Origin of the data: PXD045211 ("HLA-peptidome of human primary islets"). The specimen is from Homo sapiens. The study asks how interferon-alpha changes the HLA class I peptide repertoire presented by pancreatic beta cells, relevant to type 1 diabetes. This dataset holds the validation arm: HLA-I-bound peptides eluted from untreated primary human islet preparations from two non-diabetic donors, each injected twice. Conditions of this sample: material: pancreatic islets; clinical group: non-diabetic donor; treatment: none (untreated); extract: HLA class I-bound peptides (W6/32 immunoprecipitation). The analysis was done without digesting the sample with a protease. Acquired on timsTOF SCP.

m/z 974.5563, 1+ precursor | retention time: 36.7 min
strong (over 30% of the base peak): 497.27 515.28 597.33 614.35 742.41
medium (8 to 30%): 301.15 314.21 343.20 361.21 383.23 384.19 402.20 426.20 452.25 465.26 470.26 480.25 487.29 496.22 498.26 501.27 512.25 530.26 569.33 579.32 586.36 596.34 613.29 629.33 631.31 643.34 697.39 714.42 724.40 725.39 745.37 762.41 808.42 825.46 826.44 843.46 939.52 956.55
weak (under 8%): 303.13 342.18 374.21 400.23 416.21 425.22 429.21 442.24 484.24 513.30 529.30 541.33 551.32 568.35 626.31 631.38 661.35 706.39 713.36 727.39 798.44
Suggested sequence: VLTSNVQTI 99%
Modified residues: none; Molecular formula: C42H75N11O15; Mass error: +4.7 ppm; Matched intensity: 65%; Bonds covered: 6 of 8; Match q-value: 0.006; Source protein: ETS-related transcription factor Elf-1 (ELF1, P32519); Position in protein: 507-515; Taxon: Homo sapiens; Observed mass: 973.549 Da
Matched peaks: y(3) = 361.21, y(6) = 661.35, y(7) = 762.41, b(3) = 314.21, b(5) = 515.28, b(6) = 614.35, b(7) = 742.41, b(8) = 843.46, y(3)-H2O = 343.20, y(6)-H2O = 643.34, y(7)-NH3 = 745.37, b(4)-H2O = 383.23, b(5)-H2O = 497.27, b(5)-NH3 = 498.26, b(6)-H2O = 596.34, b(6)-NH3 = 597.33, b(7)-H2O = 724.40, b(7)-NH3 = 725.39, b(8)-H2O = 825.46, a(5) = 487.29, a(6) = 586.36, a(7) = 714.42, p-H2O = 956.55, internal SNV = 301.15, internal TSN = 303.13, internal NVQ = 342.18, internal TSNV = 402.20, internal LTSN = 416.21, internal SNVQ = 429.21